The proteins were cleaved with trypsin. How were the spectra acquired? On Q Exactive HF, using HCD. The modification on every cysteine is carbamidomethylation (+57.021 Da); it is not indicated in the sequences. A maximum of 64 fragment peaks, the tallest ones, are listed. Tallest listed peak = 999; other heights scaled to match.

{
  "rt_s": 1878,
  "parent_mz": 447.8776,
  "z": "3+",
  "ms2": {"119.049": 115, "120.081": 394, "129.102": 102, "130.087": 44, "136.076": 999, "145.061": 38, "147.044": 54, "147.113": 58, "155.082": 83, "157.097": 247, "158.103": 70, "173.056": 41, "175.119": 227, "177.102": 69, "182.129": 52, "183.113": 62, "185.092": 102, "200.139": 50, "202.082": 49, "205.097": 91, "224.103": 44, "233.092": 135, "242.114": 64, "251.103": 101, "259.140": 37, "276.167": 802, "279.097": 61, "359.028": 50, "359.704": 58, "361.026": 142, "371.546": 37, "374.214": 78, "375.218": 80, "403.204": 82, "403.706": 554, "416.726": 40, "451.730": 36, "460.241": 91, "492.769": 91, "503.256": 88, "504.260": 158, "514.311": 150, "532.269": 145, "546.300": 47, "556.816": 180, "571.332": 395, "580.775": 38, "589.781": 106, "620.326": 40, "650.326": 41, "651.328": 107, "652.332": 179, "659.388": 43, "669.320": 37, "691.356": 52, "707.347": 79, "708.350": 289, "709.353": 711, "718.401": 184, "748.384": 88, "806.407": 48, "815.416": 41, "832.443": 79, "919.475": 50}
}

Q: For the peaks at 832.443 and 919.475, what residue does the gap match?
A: The interval measures 87.032 and matches serine (S), residue mass 87.032.

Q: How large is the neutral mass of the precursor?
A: The calculation (m/z − 1.00728) × 3 returns 1340.611 Da.

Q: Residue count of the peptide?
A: It has 12 residues.

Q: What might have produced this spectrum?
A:
#1 YDGSSNFGPNKR: 0.99

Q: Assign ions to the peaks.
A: 136.076 -> imm. Y, 571.332 -> y5, 120.081 -> imm. F, 175.119 -> y1, 718.401 -> y6, 514.311 -> y4, 532.269 -> y10(2+), 589.781 -> y11(2+), 251.103 -> a2, 460.241 -> y8(2+), 832.443 -> y7, 279.097 -> b2, 359.704 -> y6(2+), 919.475 -> y8, 815.416 -> y7-NH3, 416.726 -> y7(2+), 580.775 -> y11-H2O(2+), 451.730 -> y8-NH3(2+)